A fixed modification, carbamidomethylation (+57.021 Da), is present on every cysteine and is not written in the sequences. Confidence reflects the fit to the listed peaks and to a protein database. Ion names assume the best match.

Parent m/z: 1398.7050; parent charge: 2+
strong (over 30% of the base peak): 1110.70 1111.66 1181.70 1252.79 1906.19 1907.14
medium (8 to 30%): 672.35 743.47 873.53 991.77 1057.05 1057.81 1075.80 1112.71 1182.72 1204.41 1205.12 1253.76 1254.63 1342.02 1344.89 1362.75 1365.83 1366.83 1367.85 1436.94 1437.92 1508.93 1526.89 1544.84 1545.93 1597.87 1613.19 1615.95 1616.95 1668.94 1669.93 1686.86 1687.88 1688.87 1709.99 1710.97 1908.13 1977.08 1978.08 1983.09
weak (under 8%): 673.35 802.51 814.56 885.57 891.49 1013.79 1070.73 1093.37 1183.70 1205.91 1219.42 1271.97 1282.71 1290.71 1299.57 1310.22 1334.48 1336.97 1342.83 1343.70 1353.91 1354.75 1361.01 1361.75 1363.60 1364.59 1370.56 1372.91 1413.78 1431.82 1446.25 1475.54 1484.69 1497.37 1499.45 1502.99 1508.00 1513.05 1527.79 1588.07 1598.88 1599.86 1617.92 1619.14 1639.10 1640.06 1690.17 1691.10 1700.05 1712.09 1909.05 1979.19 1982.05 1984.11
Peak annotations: 672.35 -> y6, 743.47 -> y7, 814.56 -> y8, 885.57 -> y9, 1013.79 -> y11, 1110.70 -> y12, 1181.70 -> y13, 1252.79 -> y14, 1365.83 -> y15, 1436.94 -> y16, 1508.00 -> y17, 1639.10 -> y18, 1709.99 -> y19, 1906.19 -> y21, 1977.08 -> y22, 891.49 -> b10, 1431.82 -> b16, 1544.84 -> b17, 1615.95 -> b18, 1686.86 -> b19, 1983.09 -> b23, 802.51 -> b9-H2O, 873.53 -> b10-H2O, 1413.78 -> b16-H2O, 1526.89 -> b17-H2O, 1597.87 -> b18-H2O, 1668.94 -> b19-H2O, 673.35 -> y6 isotope, 1111.66 -> y12 isotope, 1182.72 -> y13 isotope, 1253.76 -> y14 isotope, 1366.83 -> y15 isotope, 1437.92 -> y16 isotope, 1527.79 -> b17-H2O isotope, 1545.93 -> b17 isotope, 1598.88 -> b18-H2O isotope, 1616.95 -> b18 isotope, 1640.06 -> y18 isotope, 1669.93 -> b19-H2O isotope, 1687.88 -> b19 isotope, 1710.97 -> y19 isotope, 1907.14 -> y21 isotope, 1978.08 -> y22 isotope, 1984.11 -> b23 isotope
Putative peptide: TFGVDASAAAPVAMAAIAAPGAAAAPAVEEK - 0.99
Modifications: none
Elemental formula: C123H198N32O40S
Matched intensity: 67%
Source protein: Uncharacterized protein (CHLRE_13g581650v5, A0A2K3D0E8)
Residues: 62-92
Species: Chlamydomonas reinhardtii

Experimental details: The sample comes from Chlamydomonas reinhardtii. Experimental condition: run type: fraction series; strain: UTEX 2337 (cell wall-less); material: whole cells; extract: nuclear extract (CelLytic PN kit); method: size exclusion fractionation (BioSep-SEC-s4000), Orbitrap Fusion; fraction: 34. Digest: trypsin. Low-resolution MS/MS; allow 0.5 m/z on fragment masses.